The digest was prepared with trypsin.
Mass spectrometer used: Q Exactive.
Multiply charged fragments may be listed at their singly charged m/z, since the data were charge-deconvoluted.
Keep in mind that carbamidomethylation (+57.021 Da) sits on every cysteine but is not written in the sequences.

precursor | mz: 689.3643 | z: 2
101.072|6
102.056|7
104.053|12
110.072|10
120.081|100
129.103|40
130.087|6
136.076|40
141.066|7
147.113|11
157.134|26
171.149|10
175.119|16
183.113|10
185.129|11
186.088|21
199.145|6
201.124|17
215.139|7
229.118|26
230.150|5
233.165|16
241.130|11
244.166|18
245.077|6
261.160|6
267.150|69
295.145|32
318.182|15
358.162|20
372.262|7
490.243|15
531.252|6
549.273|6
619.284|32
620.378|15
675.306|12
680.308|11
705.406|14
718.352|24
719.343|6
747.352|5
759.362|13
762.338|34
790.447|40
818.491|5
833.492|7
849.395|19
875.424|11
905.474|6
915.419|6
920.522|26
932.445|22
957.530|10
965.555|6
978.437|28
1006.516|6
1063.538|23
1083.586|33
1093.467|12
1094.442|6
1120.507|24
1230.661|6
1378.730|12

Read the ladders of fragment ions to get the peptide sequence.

Precursor (2+) at m/z 689.3643: neutral mass 1376.714 Da.

y series (read from the C-terminus; start 19.018, water plus a proton):
y1 147.113: +128.095 = K
y2 244.166: +97.053 = P
y3 372.262: +128.096 = K
y5 620.378: +248.116 = a gap that could be F + T
y7 833.492: +213.114 = a gap that could be G + R, or N + V
y8 920.522: +87.030 = S
y9 1083.586: +163.064 = Y
y10 1230.661: +147.075 = F
From the final y ion to the whole peptide (MH+): 147.06 = F

Sequence with mass gaps: FFYS[213.114 Da][248.116 Da]KPK.

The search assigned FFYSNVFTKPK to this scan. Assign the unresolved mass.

213.114 = NV (calculated 213.111)
248.116 = FT (calculated 248.116)
Whole peptide: calculated 1376.713 Da, measured 1376.714.

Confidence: secure
Assignments:
imm F 120.081
y1-H2O 129.103
y1-NH3 130.087
imm Y 136.076
y1 147.113
y2 244.166
a2 267.150
b2 295.145
y3 372.262
y5 620.378
y7 833.492
y8 920.522
y9 1083.586
y10 1230.661